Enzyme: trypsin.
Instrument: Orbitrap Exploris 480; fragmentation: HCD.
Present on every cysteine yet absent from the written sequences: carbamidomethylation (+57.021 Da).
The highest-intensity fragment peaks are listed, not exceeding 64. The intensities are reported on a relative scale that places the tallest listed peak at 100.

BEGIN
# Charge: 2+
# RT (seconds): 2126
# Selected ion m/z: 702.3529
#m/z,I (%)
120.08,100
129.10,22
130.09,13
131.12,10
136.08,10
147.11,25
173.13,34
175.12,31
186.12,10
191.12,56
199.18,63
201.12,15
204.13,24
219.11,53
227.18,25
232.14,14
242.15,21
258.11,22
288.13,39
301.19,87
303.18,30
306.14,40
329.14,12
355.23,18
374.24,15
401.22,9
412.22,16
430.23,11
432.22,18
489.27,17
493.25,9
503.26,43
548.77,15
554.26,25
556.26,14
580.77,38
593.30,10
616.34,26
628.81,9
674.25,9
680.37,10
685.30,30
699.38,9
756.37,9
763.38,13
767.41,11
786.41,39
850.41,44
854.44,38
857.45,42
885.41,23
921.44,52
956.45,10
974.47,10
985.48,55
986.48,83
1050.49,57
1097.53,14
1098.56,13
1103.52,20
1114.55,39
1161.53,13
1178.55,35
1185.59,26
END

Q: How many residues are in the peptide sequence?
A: The peptide has 13 residues.

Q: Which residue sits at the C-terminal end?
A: Lysine, written K.

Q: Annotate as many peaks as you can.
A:
y1	147.11
y2	204.13
y3	301.19
y8	854.44
y9	985.48
y10	1098.56
y11	1185.59
y11²⁺	593.30
b2	219.11
b3	306.14
b10	1103.52
y1-H2O	129.10
y1-NH3	130.09
y2-H2O	186.12
b3-H2O	288.13
b4-H2O	401.22
a2	191.12
imm. F	120.08

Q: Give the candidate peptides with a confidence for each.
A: FASIMTSHLDPGK
Confidence: very high
Competing matches: none

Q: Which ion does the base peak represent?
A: m/z 120.08 is imm. F: the immonium ion of phenylalanine.

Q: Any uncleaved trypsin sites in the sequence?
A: None present.

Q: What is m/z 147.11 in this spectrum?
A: Assignment for m/z 147.11: y1, i.e. the last residue (K), charge 1+.